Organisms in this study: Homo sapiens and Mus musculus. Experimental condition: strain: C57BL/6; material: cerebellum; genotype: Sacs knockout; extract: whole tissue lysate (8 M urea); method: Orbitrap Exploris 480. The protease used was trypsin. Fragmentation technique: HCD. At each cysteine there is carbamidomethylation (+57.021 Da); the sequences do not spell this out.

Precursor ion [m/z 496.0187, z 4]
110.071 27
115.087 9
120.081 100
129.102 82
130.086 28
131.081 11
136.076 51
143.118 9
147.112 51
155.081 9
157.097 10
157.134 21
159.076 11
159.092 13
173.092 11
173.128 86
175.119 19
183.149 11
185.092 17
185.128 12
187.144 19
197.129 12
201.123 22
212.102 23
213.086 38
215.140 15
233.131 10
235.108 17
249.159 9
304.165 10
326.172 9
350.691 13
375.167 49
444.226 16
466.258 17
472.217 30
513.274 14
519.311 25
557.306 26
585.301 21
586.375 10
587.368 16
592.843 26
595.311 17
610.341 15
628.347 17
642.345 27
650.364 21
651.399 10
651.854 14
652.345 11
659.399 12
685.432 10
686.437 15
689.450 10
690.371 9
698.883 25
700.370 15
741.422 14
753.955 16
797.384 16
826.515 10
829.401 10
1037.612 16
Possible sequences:
* YPGGPLPDFPNHSLTLKK | 98%
Explained intensity: 67% | Backbone bonds with an ion: 8 of 17 | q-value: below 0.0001 | Protein match: Adhesion G protein-coupled receptor B1 (Adgrb1, Q3UHD1) | Location: 1292-1309 | Measured neutral mass: 1980.046 Da | Residues the ladder does not order: Y1-G4, P7-D8, P10-N11, S13-K17
Peak annotations: y1 +K (147.112), y6 (689.450), y7 +H (826.515), y9 +PN (1037.612), y9^2 (519.311), y10^2 +F (592.843), y12^2 +PD (698.883), y12^3 (466.258), b4 (375.167), b5 +P (472.217), b6 +L (585.301), b8 +PD (797.384), y1-H2O (129.102), y1-NH3 (130.086), y12-NH3^2 (690.371), a2 (233.131), a5 (444.226), a6 (557.306), int PG (155.081), int SL-CO (173.128), int PD-CO (185.092), int LT-CO (187.144), int LT-H2O (197.129), int SL (201.123), int PN (212.102), int PD (213.086), int LT (215.140), int LPD (326.172), immonium H (110.071), immonium F (120.081), immonium Y (136.076)